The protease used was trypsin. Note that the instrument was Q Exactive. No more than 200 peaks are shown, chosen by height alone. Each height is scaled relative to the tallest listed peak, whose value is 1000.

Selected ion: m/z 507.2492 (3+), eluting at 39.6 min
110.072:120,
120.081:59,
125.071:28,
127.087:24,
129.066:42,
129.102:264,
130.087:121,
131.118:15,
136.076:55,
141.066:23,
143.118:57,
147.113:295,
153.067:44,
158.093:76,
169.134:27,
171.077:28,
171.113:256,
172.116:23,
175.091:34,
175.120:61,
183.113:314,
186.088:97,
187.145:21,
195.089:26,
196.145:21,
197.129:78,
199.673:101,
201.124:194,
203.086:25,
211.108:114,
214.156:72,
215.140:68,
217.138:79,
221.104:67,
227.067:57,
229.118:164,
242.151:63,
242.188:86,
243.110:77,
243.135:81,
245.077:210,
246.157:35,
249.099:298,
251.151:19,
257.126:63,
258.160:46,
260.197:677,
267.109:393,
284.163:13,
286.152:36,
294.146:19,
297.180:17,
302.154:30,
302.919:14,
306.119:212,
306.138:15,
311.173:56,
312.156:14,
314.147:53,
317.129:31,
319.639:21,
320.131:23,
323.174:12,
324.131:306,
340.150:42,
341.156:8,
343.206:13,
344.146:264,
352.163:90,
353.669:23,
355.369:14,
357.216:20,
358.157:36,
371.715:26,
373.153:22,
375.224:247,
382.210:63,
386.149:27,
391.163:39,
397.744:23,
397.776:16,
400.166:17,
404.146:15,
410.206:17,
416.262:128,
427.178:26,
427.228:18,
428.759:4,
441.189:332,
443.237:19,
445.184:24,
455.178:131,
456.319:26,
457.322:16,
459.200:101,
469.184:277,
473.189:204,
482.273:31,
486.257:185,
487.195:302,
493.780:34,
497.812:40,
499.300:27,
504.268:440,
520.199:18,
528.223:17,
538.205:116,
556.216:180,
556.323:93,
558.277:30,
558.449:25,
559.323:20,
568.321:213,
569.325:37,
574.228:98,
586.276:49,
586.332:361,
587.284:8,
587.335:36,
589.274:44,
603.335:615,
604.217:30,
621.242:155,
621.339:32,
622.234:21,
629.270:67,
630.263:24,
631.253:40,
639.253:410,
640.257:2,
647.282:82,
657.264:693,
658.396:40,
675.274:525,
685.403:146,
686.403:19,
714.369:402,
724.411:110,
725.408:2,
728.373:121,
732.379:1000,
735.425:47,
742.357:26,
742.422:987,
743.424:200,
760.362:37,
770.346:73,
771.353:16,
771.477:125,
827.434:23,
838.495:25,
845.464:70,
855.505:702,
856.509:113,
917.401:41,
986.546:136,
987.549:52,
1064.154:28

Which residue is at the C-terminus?
Lysine [K].

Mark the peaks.
y1 +K 147.11 | y2 +L 260.20 | y3 +D 375.22 | y4 +E 504.27 | y5 +V 603.34 | y6 +E 732.38 | y7 +I 845.46 | b2 +EH 267.11 | b3 +G 324.13 | b4 +Y 487.20 | b5 +S 574.23 | b6 +T 675.27 | b8 +IE 917.40 | b8(2+) 459.20 | y1-H2O 129.10 | y1-NH3 130.09 | y2-H2O 242.19 | y3-H2O 357.22 | y4-H2O 486.26 | y6-H2O 714.37 | b2-H2O 249.10 | b3-H2O 306.12 | b4-H2O 469.18 | b5-H2O 556.22 | b6-H2O 657.26 | b7-H2O 770.35 | a6 647.28 | TI-CO internal 187.15 | HG internal 195.09 | TI-H2O internal 197.13 | EV-CO internal 201.12 | EV-H2O internal 211.11 | TI internal 215.14 | ED-H2O internal 227.07 | EV internal 229.12 | IE internal 243.14 | ED internal 245.08 | VED internal 344.15 | HGYS internal 445.18 | EVED internal 473.19 | imm. H 110.07 | imm. Y 136.08 | b7-H2O M+1 771.35

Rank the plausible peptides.
EHGYSTIEVEDLK
Probability correct: 99%
Other candidates: nothing close

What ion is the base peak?
The m/z 732.379 peak is y6, meaning the last 6 residues (EVEDLK), charge 1+.

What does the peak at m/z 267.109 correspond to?
The annotation at m/z 267.109 is b2, which stands for the first 2 residues (EH), charge 1+.